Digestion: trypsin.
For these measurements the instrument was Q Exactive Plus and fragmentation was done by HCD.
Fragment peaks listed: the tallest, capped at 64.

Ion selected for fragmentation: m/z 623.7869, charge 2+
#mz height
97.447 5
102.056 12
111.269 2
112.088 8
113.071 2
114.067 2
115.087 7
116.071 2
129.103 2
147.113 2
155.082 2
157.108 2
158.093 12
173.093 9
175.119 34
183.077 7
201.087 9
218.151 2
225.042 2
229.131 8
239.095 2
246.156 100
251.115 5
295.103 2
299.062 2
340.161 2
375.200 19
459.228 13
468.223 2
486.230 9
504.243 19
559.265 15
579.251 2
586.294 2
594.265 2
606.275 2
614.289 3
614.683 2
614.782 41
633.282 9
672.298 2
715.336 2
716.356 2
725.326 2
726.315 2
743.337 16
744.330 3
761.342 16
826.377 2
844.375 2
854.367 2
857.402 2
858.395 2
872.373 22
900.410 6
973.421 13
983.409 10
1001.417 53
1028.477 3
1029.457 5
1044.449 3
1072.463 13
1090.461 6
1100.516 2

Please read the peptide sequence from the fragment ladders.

The precursor ion at m/z 623.7869 carries charge 2+, so its neutral mass is 1245.559 Da.

In the y series, reading runs from the C-terminus and begins at water plus a proton (19.018):
y1 175.119: +156.101 = R
y2 246.156: +71.037 = A
y3 375.200: +129.044 = E
y4 504.243: +129.043 = E
y5 633.282: +129.039 = E
y6 761.342: +128.060 = Q
Last y ion to whole peptide (MH+): 485.22 = an open gap

b series, read from the N-terminus, starting from a proton (1.007):
b2 201.087: +200.080 = a mass that would fit A + E
b4 486.230: +285.143 = a mass that would fit E + R, or V + W
b5 614.289: +128.059 = Q
b6 743.337: +129.048 = E
b7 872.373: +129.036 = E
b8 1001.417: +129.044 = E
b9 1072.463: +71.046 = A
Step from the final b ion to the whole peptide (MH+ - H2O): 156.09 = R

Result: {200.080}{285.143}QEEEAR, incomplete where a mass is shown.

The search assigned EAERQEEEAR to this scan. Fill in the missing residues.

200.080: EA, 200.080 by calculation
285.143: ER, 285.144 by calculation
Total: 1245.559 Da calculated, 1245.559 Da from the precursor.

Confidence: confident, 99%
Assigned peaks:
mz,ion
175.119,y1+
246.156,y2+
375.200,y3+
504.243,y4+
633.282,y5+
761.342,y6+
459.228,y7++
559.265,y9++
201.087,b2+
486.230,b4+
614.289,b5+
743.337,b6+
872.373,b7+
1001.417,b8+
1072.463,b9+
157.108,y1-H2O+
158.093,y1-NH3+
229.131,y2-NH3+
900.410,y7-NH3+
1028.477,y8-H2O+
1029.457,y8-NH3+
183.077,b2-H2O+
468.223,b4-H2O+
725.326,b6-H2O+
726.315,b6-NH3+
854.367,b7-H2O+
983.409,b8-H2O+
102.056,a1+
173.093,a2+
586.294,a5+
715.336,a6+
844.375,a7+
973.421,a8+
614.782,precursor-H2O++
112.088,imm. R-NH3